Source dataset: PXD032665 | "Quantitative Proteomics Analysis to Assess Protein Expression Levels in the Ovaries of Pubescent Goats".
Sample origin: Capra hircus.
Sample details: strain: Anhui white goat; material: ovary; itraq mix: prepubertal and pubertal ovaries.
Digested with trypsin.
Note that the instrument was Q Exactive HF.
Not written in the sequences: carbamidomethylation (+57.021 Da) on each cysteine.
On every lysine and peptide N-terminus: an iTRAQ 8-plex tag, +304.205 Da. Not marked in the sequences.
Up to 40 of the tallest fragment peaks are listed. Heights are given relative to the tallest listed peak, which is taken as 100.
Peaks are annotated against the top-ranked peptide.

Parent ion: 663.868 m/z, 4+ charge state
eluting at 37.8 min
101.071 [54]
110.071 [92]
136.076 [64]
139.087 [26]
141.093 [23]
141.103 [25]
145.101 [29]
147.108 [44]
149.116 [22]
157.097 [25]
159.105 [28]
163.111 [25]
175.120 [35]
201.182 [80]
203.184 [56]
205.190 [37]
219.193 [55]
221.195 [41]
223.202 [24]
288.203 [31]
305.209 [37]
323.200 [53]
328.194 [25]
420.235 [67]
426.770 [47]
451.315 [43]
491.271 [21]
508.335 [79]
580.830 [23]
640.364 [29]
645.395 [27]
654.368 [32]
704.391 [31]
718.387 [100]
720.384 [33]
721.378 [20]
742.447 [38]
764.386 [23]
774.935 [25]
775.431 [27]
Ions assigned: 101.07 [imm Q] | 110.07 [imm H] | 305.21 [intact tag] | 323.20 [y3^2] | 420.24 [b1] | 426.77 [b2^2] | 451.32 [y1] | 508.34 [y2] | 580.83 [b5^2] | 645.40 [y3] | 718.39 [b7^2] | 742.45 [y4] | 774.94 [b8^2] | 775.43 [b8^2 iso1]
Candidate peptides:
1. DKPD(-h2o)NFQLFQSPHGK (prob. 0.85)
2. other (prob. 0.15)
Theoretical neutral mass: 2651.4588 Da
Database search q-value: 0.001